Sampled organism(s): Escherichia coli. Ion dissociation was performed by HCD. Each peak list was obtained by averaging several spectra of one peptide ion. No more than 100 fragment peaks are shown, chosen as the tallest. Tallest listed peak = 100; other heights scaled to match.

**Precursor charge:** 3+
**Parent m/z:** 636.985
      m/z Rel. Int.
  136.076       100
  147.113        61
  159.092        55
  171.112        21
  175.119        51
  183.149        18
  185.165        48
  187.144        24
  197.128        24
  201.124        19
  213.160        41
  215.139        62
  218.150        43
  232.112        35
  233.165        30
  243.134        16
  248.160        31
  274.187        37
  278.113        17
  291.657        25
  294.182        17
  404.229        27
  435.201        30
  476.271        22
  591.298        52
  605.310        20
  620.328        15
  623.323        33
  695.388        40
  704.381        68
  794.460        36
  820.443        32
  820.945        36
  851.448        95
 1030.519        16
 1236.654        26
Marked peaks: 147.113 is y1 +K; 248.160 is y2 +T; 476.271 is y4 +DL; 591.298 is y5 +D; 704.381 is y6 +L; 851.448 is y7 +F; 623.323 is b5; 605.310 is b5-H2O; 136.076 is Y immonium
Candidates:
- KLYSMYNSAFLDDLTK, probability 0.90
Mods: none | Theoretical neutral mass: 1907.9339 Da | Explained intensity: 36% | Protein: Probable diguanylate cyclase DgcI (dgcI, P75801) | Species: Escherichia coli | Residues the ladder does not order: K1-M5, Y6-A9, D13-L14